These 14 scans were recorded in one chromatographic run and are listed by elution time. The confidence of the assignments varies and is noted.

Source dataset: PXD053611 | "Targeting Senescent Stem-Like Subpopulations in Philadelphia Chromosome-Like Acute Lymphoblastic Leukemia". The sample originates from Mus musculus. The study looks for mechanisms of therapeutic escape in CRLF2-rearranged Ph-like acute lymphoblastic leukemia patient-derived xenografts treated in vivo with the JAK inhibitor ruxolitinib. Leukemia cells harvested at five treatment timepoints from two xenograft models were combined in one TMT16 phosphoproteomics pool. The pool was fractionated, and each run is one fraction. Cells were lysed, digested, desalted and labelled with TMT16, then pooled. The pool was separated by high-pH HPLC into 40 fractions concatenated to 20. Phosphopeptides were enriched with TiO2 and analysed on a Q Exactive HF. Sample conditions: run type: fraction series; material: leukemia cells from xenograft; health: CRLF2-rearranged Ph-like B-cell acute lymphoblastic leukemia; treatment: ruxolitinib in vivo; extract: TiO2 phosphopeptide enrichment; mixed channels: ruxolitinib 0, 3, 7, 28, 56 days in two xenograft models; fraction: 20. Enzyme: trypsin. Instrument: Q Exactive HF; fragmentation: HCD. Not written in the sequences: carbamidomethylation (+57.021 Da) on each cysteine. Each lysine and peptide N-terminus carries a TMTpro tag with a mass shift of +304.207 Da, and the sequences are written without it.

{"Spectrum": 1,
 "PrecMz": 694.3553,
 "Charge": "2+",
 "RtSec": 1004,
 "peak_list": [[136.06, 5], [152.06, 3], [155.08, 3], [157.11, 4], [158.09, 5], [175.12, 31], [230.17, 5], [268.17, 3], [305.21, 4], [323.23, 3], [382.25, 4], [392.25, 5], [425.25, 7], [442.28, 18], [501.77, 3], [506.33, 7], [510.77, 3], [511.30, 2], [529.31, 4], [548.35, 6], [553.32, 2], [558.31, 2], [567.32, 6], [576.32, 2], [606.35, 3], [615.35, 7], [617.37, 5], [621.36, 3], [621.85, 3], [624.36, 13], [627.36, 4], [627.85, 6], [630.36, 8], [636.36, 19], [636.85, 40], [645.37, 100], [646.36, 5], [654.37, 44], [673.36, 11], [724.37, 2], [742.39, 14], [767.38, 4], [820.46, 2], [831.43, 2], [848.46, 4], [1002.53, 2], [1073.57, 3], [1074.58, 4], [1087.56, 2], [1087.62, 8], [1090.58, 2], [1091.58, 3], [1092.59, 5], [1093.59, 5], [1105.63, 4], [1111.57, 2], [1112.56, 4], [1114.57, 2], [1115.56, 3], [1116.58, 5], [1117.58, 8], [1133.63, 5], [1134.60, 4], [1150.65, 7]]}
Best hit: SRS[+79.9663]GSSPGLR (95%)
Mods: phosphorylation on S3; Theoretical neutral mass: 1386.6941 Da
Matched peaks: y1 at 175.12, y4 at 442.28, y5 at 529.31, y7 at 673.36, b1 at 392.25, b2 at 548.35, y1-H2O at 157.11, y1-NH3 at 158.09, y4-NH3 at 425.25, y5-H2O at 511.30, y8-H3PO4 at 742.39, b3-H3PO4 at 617.37, b6-H3PO4 at 848.46, b8-H3PO4 at 1002.53, b8-H3PO4²⁺ at 501.77, b9-H3PO4²⁺ at 558.31, precursor-H3PO4²⁺ at 645.37, int(PG) at 155.08, int(PGL) at 268.17, tag ion at 305.21

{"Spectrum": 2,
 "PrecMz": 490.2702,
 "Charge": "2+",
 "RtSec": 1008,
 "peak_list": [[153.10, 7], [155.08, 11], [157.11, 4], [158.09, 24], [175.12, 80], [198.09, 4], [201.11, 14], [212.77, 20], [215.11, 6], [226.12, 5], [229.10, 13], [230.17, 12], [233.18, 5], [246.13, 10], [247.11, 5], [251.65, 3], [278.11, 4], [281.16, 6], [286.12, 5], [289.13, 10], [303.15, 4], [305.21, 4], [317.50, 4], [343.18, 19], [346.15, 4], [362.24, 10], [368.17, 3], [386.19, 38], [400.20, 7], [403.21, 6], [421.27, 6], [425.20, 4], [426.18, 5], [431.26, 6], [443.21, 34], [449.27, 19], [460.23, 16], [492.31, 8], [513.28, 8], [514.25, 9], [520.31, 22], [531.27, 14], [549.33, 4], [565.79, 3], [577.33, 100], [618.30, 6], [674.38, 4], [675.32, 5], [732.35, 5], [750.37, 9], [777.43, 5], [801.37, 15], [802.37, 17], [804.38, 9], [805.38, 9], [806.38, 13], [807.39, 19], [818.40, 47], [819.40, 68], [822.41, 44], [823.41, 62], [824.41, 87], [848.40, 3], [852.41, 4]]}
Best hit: GSAGPMR (90%)
Mods: only the fixed ones; Theoretical neutral mass: 978.5241 Da
Matched peaks: y1 at 175.12, y3 at 403.21, y4 at 460.23, y5 at 531.27, y6 at 618.30, b1 at 362.24, b2 at 449.27, b3 at 520.31, b4 at 577.33, b5 at 674.38, y1-H2O at 157.11, y1-NH3 at 158.09, y2-NH3 at 289.13, y3-NH3 at 386.19, y4-NH3 at 443.21, y5-NH3 at 514.25, b2-H2O at 431.26, a2 at 421.27, a3 at 492.31, a4 at 549.33, int(AGP) at 226.12, int(GPM) at 286.12, tag ion at 305.21

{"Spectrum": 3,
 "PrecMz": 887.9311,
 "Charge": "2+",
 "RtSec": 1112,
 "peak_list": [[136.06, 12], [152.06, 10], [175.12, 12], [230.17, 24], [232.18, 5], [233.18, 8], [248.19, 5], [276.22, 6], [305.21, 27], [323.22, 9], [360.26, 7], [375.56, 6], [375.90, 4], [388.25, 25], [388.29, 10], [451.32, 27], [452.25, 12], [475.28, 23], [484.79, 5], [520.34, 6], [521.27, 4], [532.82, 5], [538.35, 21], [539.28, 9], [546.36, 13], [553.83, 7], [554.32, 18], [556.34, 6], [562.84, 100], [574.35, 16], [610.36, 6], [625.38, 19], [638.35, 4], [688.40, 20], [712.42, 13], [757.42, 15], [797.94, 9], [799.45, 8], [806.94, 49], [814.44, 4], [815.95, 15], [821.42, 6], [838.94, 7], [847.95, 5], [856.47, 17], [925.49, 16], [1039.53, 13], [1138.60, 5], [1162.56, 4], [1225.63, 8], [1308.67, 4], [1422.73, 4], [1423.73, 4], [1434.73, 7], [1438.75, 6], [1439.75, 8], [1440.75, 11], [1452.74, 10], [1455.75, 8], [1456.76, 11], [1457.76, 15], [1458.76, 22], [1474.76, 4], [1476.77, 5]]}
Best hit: M[+15.9949]SVNS[+79.9663]GSSSSK (99%)
Mods: oxidation on M1 and phosphorylation on S5; Theoretical neutral mass: 1773.8465 Da
Matched peaks: y1 at 451.32, y2 at 538.35, y3 at 625.38, y4 at 712.42, y5 at 799.45, y6 at 856.47, b1 at 452.25, b2 at 539.28, b3 at 638.35, y2-H2O at 520.34, y7-H3PO4 at 925.49, y8-H3PO4 at 1039.53, y9-H3PO4 at 1138.60, y10-H3PO4 at 1225.63, b2-CH4SO at 475.28, b2-H2O at 521.27, b3-CH4SO at 574.35, b4-CH4SO at 688.40, b5-H3PO4 at 821.42, a3 at 610.36, precursor-H3PO4²⁺ at 838.94, tag ion at 305.21

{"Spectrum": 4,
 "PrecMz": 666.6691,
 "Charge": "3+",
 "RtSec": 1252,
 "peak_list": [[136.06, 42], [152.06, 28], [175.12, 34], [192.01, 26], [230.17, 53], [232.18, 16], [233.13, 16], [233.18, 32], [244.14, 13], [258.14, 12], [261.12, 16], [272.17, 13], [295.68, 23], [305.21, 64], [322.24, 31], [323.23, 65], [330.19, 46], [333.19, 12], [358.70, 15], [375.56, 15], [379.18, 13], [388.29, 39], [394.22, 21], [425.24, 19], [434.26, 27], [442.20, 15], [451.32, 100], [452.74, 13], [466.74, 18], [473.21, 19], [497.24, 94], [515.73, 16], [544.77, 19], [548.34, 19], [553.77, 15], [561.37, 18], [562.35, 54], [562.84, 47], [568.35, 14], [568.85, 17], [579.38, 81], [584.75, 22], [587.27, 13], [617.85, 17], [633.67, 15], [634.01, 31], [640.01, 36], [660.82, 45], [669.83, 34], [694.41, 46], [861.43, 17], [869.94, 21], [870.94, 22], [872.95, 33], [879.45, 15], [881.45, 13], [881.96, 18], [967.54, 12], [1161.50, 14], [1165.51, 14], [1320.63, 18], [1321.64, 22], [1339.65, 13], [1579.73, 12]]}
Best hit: no peptide assigned

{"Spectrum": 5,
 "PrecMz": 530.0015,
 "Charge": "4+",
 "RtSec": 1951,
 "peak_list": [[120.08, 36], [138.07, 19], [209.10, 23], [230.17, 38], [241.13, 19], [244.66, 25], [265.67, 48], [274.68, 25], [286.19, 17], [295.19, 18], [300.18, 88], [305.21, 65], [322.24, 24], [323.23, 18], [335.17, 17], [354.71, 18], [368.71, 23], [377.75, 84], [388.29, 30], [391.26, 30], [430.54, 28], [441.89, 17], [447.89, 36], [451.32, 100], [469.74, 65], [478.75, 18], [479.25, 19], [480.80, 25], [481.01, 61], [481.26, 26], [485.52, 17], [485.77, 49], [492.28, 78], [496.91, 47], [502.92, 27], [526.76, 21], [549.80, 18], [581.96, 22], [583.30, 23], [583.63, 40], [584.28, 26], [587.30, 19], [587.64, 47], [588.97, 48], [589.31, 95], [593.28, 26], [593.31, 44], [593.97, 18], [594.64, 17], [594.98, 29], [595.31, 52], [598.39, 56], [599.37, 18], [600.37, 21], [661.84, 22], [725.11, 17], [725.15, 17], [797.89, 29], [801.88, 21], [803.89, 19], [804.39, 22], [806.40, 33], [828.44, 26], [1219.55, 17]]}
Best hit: S[+79.9663]RS[+79.9663]HSDNDRFK (90%) / S[+79.9663]RSHS[+79.9663]DNDRFK (10%)
The doubt is over which residue is modified.
Mods: phosphorylation on S1 and phosphorylation on S3; Theoretical neutral mass: 2115.9749 Da
Matched peaks, assuming the first: y1 at 451.32, y2 at 598.39, y3²⁺ at 377.75, y5²⁺ at 492.28, y6²⁺ at 549.80, y7²⁺ at 593.31, y8²⁺ at 661.84, b2-H3PO4²⁺ at 265.67, immonium F at 120.08, tag ion at 305.21

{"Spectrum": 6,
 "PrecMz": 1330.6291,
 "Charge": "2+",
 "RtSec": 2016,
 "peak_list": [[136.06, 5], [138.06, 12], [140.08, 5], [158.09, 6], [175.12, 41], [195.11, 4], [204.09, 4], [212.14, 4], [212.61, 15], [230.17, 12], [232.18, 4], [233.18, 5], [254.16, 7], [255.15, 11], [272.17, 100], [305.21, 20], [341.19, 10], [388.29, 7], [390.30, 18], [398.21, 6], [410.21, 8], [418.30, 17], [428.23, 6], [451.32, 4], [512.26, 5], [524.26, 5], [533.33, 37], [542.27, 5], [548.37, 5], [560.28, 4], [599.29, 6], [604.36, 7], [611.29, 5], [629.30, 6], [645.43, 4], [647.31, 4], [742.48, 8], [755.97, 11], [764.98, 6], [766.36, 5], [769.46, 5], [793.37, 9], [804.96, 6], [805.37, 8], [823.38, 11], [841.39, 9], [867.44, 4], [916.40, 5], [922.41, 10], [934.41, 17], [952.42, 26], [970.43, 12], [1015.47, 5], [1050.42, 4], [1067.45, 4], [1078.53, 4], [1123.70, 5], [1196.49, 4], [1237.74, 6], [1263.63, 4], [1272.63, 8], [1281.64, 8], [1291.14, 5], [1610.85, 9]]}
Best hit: IDASKNEEDEGHSNSS[+79.9663]PR (98%)
Mods: phosphorylation on S16; Theoretical neutral mass: 2659.2372 Da
Matched peaks: y1 at 175.12, y2 at 272.17, b1 at 418.30, b2 at 533.33, b3 at 604.36, b5 at 1123.70, b6 at 1237.74, b9 at 1610.85, y1-NH3 at 158.09, y2-H2O at 254.16, y2-NH3 at 255.15, y3-H3PO4 at 341.19, y4-H3PO4 at 428.23, y5-H3PO4 at 542.27, y6-H3PO4 at 629.30, y7-H3PO4 at 766.36, y8-H3PO4 at 823.38, y9-H3PO4 at 952.42, y10-H3PO4 at 1067.45, y11-H3PO4 at 1196.49, y16-H3PO4²⁺ at 1015.47, a1 at 390.30, precursor-H3PO4²⁺ at 1281.64, tag ion at 305.21

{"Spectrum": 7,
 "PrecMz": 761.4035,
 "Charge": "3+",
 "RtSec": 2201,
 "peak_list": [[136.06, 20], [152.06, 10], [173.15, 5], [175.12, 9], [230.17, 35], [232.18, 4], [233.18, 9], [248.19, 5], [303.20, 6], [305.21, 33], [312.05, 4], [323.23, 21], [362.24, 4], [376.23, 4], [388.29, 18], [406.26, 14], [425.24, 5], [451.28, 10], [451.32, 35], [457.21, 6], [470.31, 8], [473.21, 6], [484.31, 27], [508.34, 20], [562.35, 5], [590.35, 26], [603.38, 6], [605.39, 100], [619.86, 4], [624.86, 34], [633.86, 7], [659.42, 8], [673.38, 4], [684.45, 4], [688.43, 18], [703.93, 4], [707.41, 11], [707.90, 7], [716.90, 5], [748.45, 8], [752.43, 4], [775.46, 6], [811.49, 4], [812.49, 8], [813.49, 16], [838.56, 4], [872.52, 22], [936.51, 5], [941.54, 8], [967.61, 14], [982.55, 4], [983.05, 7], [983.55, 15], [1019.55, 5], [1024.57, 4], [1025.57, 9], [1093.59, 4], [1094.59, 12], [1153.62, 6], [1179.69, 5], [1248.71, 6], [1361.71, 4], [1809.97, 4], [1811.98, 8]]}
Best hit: TKEPDS[+79.9663]PSM[+15.9949]PGK (99%)
Mods: phosphorylation on S6 and oxidation on M9; Theoretical neutral mass: 2281.1847 Da
Matched peaks: y1 at 451.32, y2 at 508.34, y3 at 605.39, y3²⁺ at 303.20, y4 at 752.43, y6 at 936.51, b1 at 406.26, b2 at 838.56, b3 at 967.61, b3²⁺ at 484.31, b5 at 1179.69, b5²⁺ at 590.35, y4-CH4SO at 688.43, y5-CH4SO at 775.46, y6-CH4SO at 872.52, b6-H3PO4 at 1248.71, b6-H3PO4²⁺ at 624.86, b7-H3PO4²⁺ at 673.38, b8-H3PO4²⁺ at 716.90, int(KE) at 562.35, tag ion at 305.21

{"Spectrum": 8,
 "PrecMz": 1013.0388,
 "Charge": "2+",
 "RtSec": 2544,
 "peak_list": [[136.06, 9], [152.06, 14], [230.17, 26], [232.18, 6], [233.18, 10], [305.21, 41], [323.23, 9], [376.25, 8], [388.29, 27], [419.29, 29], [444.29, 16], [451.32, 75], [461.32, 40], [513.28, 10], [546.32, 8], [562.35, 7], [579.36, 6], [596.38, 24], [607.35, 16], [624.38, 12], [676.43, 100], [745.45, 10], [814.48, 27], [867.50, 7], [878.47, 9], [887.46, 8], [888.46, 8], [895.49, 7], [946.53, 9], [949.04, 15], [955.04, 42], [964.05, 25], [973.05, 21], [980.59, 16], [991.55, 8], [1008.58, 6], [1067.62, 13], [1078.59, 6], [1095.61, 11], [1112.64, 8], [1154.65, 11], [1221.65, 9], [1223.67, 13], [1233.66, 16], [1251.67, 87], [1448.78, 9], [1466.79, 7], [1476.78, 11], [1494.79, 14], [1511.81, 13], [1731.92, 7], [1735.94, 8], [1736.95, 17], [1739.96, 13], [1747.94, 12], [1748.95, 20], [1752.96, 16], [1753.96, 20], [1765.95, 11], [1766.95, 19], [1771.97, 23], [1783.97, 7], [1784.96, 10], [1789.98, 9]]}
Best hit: RYPSSISSS[+79.9663]PQK (90%) / RYPSSISS[+79.9663]SPQK (5%)
The doubt is over which residue is modified.
Mods: phosphorylation on S9; Theoretical neutral mass: 2024.0589 Da
Matched peaks, assuming the first: y1 at 451.32, y3 at 676.43, b1 at 461.32, b2 at 624.38, b5 at 895.49, b6 at 1008.58, b7 at 1095.61, y2-NH3 at 562.35, y4-H3PO4 at 745.45, y11-H3PO4 at 1466.79, b2-NH3 at 607.35, b5-NH3 at 878.47, b6-NH3 at 991.55, b7-NH3 at 1078.59, b9-H3PO4 at 1251.67, b11-H3PO4 at 1476.78, a2 at 596.38, a5 at 867.50, a6 at 980.59, a7 at 1067.62, precursor-H3PO4²⁺ at 964.05, tag ion at 305.21

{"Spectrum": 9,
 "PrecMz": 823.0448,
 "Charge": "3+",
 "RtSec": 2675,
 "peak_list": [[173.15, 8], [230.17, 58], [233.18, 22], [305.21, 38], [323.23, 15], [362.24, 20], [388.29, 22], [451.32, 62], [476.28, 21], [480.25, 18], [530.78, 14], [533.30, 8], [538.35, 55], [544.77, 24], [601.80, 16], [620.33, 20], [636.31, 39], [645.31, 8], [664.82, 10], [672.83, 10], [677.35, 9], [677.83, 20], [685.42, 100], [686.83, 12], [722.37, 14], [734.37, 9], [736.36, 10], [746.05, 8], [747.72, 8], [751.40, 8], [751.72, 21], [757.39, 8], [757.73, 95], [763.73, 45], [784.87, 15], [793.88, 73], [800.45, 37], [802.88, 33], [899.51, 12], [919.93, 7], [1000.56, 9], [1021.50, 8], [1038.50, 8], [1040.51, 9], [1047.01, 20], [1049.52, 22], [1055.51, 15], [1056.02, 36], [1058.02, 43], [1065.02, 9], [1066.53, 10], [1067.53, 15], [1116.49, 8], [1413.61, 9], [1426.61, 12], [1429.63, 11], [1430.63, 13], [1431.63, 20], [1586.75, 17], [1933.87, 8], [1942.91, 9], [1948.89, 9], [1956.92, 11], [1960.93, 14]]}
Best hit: GNGSGGS[+79.9663]RENS[+79.9663]TVDFSK (70%) / GNGSGGS[+79.9663]RENST[+79.9663]VDFSK (30%)
The doubt is over which residue is modified.
Matched peaks, assuming the first: y1 at 451.32, y2 at 538.35, y3 at 685.42, y4 at 800.45, y5 at 899.51, y6 at 1000.56, b1 at 362.24, b2 at 476.28, b3 at 533.30, b4 at 620.33, b5 at 677.35, b6 at 734.37, b8-H3PO4²⁺ at 480.25, b9-H3PO4²⁺ at 544.77, b10-H3PO4²⁺ at 601.80, tag ion at 305.21

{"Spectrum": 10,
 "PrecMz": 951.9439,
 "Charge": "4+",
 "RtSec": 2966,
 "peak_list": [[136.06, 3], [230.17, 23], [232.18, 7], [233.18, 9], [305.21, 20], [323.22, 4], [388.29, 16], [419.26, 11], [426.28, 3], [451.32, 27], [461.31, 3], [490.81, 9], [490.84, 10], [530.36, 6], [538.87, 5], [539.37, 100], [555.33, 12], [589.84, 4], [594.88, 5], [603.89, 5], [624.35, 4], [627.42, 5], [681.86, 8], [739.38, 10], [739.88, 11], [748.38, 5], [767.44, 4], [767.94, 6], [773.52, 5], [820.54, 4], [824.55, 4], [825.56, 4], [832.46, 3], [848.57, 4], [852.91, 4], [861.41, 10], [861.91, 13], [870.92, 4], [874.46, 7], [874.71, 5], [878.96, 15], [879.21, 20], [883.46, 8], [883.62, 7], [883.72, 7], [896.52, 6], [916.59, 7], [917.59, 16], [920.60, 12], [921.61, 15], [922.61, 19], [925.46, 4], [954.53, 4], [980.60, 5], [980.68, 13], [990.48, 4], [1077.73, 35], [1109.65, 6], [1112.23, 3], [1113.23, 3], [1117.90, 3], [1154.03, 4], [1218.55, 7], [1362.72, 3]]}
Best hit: none found

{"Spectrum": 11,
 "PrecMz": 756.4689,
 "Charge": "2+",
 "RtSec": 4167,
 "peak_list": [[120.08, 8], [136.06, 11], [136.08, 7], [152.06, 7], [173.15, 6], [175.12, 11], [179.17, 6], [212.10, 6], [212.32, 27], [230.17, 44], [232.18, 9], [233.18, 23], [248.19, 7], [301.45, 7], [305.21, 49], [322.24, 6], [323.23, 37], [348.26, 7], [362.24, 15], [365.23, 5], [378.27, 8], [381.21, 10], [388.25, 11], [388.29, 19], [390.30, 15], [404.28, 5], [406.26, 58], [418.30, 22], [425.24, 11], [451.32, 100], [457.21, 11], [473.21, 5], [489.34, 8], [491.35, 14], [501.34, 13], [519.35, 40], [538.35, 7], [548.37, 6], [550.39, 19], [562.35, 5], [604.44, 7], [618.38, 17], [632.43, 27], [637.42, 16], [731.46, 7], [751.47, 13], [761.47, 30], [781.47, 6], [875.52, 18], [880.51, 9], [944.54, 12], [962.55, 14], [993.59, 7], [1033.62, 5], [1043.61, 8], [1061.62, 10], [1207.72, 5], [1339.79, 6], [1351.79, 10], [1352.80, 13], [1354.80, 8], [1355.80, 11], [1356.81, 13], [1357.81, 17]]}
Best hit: IAEITTQK (40%) / LTELATQK (10%) / something unlisted (50%)
Another sequence also explains some of the peaks.
Matched peaks, assuming the first: y1 at 451.32, y4 at 781.47, b1 at 418.30, b2 at 489.34, b3 at 618.38, b4 at 731.46, b7 at 1061.62, y2-NH3 at 562.35, b7-H2O at 1043.61, a1 at 390.30, a7 at 1033.62, tag ion at 305.21

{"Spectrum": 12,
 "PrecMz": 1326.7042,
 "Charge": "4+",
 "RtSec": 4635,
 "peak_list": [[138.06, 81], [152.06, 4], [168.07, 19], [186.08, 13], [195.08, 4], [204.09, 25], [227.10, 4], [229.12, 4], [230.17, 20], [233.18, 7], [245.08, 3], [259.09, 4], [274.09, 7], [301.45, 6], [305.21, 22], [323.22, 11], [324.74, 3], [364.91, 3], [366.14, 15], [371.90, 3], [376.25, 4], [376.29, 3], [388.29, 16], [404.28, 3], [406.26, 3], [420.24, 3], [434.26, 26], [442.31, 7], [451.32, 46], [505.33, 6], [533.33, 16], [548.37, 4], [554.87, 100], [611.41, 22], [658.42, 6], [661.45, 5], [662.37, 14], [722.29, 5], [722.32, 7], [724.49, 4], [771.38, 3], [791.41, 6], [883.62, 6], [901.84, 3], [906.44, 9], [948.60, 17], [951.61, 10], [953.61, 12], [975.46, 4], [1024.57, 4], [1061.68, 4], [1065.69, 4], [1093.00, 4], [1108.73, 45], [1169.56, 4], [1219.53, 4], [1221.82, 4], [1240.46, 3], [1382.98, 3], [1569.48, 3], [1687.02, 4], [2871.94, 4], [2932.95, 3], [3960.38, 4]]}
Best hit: not identified

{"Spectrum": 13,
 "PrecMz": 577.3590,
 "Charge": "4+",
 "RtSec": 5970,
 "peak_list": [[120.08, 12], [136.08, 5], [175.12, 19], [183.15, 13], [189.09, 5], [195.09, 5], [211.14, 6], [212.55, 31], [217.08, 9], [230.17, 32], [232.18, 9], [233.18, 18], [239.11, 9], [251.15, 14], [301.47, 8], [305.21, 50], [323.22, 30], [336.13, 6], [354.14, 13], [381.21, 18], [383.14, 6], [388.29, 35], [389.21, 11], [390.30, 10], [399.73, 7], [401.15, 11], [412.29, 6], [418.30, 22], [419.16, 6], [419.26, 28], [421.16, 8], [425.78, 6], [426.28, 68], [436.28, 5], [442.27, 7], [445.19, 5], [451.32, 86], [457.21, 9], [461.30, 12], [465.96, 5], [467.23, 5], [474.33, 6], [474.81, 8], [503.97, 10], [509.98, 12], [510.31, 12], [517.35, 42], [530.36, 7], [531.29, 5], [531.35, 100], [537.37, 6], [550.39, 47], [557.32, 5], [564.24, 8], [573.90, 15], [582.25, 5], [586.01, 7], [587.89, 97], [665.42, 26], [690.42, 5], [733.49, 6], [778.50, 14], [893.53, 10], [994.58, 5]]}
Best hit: unidentified

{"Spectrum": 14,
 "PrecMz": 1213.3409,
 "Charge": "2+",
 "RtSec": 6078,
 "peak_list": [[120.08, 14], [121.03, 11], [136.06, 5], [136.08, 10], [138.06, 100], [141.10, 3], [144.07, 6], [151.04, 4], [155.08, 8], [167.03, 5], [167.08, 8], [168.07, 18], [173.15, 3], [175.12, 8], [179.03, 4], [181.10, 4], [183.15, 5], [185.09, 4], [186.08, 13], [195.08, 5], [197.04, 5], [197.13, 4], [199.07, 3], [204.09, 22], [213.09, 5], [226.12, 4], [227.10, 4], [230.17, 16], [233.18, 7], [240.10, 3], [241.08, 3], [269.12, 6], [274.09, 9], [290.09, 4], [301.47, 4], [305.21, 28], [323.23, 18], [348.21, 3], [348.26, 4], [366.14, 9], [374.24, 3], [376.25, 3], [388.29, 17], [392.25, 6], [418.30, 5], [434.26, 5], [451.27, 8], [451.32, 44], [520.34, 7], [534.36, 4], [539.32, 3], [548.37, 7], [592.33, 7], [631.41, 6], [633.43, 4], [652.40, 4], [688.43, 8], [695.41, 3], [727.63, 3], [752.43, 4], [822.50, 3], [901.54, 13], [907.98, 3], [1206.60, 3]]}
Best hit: unassigned